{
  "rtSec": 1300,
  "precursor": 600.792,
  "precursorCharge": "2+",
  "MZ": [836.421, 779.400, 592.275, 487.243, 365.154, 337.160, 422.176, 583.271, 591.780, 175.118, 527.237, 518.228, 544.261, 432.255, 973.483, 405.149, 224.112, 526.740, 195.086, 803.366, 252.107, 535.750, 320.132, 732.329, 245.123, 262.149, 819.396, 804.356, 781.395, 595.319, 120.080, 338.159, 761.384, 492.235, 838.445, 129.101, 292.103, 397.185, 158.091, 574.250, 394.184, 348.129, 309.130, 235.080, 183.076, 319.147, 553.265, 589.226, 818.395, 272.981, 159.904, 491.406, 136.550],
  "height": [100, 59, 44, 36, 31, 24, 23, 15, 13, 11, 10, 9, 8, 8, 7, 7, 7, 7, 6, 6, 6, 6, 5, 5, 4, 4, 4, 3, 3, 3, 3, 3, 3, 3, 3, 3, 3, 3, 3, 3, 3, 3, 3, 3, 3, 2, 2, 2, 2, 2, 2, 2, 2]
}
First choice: [Acetyl]-ANHGPSYGLSR
Reliability: almost certain, 99%
Competing matches: nothing close
Intensity explained: 79%
Source protein: Transgelin (cpn-2, O44788)
Position in protein: 2-12
Measured neutral mass: 1199.569 Da
Interpreted peaks:
158.091 y1-NH3
175.118 y1
195.086 int(HG)
224.112 int(NH-CO)
245.123 y2-NH3
252.107 int(NH)
262.149 y2
309.130 int(NHG)
337.160 a3
348.129 b3-NH3
365.154 b3
394.184 a4
405.149 b4-NH3
422.176 b4
432.255 y4
487.243 y9++
535.750 y10-NH3++
544.261 y10++
591.780 p-H2O++
592.275 p-NH3++
595.319 y5
761.384 y7-H2O
779.400 y7
819.396 y8-NH3
836.421 y8
973.483 y9

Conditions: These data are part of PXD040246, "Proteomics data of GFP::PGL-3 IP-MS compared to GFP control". Species of origin: Caenorhabditis elegans. Sample conditions: material: embryos; treatment: heat stress (26 °C); extract: GFP-Trap immunoprecipitation. Enzyme used for proteolysis: trypsin. Measured on Orbitrap Exploris 480 (HCD).